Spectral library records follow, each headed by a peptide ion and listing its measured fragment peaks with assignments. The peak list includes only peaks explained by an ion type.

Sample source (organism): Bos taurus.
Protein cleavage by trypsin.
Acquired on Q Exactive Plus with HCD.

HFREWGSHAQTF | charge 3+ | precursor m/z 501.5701
120.081 64 imm(F)
159.092 4 imm(W)
166.086 59 y1
200.103 8 internal AQ
209.103 6 internal HA
249.123 9 y2-18
257.139 8 a2
267.134 38 y2
285.134 9 b2
285.643 4 b4^2+
337.163 56 internal HAQ
377.182 7 y3-18
406.857 4 y10^3+
407.192 6 b6^2+
441.705 4 b7-18^2+
450.710 24 b7^2+
495.897 6 parent-17^3+
510.234 32 b8-18^2+
519.239 100 b8^2+
545.754 5 b9-18^2+
546.253 5 b9-18^2+ iso1
554.758 56 b9^2+
570.279 3 b4
618.787 21 b10^2+
660.303 6 b11-18^2+
674.810 2 y11-17^2+
813.381 7 b6
872.418 7 a7
882.400 21 b7-18
900.410 27 b7
ID confidence: 0.99

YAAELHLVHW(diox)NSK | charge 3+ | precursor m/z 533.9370
129.102 6 y1-18
130.086 2 y1-17
136.076 100 imm(Y)
143.082 3 internal AA
147.113 3 y1
159.092 3 imm(W)
201.087 5 internal AE
207.113 40 a2
223.155 4 internal LH-28
234.145 5 y2
235.107 15 b2
251.150 8 internal LH
272.125 5 internal AAE
348.188 3 y3
356.136 2 internal HW(diox)
364.236 2 internal LHL
380.192 3 internal ELH
451.230 6 internal AELH
526.768 12 y8^2+
549.230 3 y4-17
566.252 5 y4
583.311 6 y9^2+
647.834 2 y10^2+
674.350 2 y11-18^2+
674.841 3 y11-17^2+
683.349 18 y11^2+
703.316 12 y5
710.361 2 y12-17^2+
718.867 13 y12^2+
719.370 13 y12^2+ iso1
784.375 1 y6-18
802.384 12 y6
915.469 11 y7
1052.526 5 y8
ID confidence: 0.90

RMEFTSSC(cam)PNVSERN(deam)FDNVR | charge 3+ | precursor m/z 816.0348
120.081 11 imm(F)
133.043 7 imm(C(cam))
157.108 14 y1-18
175.119 49 y1
212.103 13 internal PN
274.187 25 y2
388.230 100 y3
417.190 15 b3
461.231 16 y7^2+
650.325 75 y5
655.293 6 b11^2+
724.358 6 y12^2+
747.345 11 y6-18
752.343 7 b6
765.351 13 y6
804.364 6 y13^2+
810.033 22 parent-18^3+
810.363 89 parent-17^3+
821.360 7 b7-18
839.372 10 b7
841.372 12 b14^2+
890.379 7 b15-17^2+
898.889 77 b15^2+
999.398 19 b8
1015.454 13 y17^2+
1021.431 8 b17-17^2+
1029.940 68 b17^2+
1086.957 32 b18^2+
1120.502 14 y9-17
1136.502 8 b19^2+
1136.995 20 y19-17^2+
1145.495 14 y19^2+
1210.506 6 b10
1430.670 6 y12-17
1525.654 7 b13
ID confidence: 0.99